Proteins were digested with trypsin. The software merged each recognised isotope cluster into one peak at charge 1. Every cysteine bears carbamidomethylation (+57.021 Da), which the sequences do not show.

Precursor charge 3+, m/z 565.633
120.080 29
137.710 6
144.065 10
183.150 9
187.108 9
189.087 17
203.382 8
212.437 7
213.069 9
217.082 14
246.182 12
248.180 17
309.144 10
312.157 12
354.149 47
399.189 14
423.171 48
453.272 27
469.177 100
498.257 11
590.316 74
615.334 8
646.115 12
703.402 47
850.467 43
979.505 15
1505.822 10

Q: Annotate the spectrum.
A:
- y2 +VK, 246.182
- y5 +SQE, 590.316
- y6 +I, 703.402
- y7 +F, 850.467
- y8 +E, 979.505
- b2 +DT, 217.082
- b6, 615.334
- b3-H2O, 312.157
- b4-H2O, 399.189
- b5-H2O, 498.257
- a2, 189.087
- internal SV, 187.108
- imm. F, 120.080

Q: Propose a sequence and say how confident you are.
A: DTISVVTEFISQEVK - confident

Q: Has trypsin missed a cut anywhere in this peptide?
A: No missed cleavages.